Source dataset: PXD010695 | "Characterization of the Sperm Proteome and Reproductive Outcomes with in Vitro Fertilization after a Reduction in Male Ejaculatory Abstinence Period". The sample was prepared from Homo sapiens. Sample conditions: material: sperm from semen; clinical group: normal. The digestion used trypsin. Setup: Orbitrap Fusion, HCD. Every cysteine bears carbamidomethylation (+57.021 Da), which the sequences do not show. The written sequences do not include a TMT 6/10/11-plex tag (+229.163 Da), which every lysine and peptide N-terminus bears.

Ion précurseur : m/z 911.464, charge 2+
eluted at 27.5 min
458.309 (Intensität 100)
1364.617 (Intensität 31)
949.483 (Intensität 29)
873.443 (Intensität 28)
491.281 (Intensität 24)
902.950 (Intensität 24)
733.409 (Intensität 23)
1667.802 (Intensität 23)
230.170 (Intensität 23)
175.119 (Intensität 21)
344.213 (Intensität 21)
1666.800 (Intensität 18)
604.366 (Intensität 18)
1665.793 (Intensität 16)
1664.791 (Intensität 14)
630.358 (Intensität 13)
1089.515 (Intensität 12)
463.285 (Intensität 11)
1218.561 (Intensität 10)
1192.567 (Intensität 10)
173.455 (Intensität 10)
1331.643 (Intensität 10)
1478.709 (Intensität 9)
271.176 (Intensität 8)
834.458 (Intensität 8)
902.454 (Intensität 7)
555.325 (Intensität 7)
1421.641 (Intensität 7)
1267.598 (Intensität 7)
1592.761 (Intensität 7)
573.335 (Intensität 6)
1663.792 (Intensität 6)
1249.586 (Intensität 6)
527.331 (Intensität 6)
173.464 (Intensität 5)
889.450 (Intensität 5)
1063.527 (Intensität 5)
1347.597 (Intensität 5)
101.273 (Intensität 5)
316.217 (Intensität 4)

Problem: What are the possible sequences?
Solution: NFLETDNEGN[+0.9840]GILR
Certainty: confident, 99%

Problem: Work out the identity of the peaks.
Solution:
175.12: y1
458.31: y4
573.34: y5
630.36: y6
873.44: y8
1089.52: y10
1218.56: y11
1331.64: y12
1478.71: y13
344.21: b1
491.28: b2
604.37: b3
733.41: b4
834.46: b5
949.48: b6
1063.53: b7
1192.57: b8
1249.59: b9
1364.62: b10
1421.64: b11
271.18: y2-17
1347.60: b10-17
316.22: a1
463.29: a2
902.45: parent-18^2
902.95: parent-17^2
230.17: tag ion

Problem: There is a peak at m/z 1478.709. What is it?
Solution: The ion at m/z 1478.709 is y13, corresponding to the last 13 residues (FLETDNEGNGILR), charge 1+.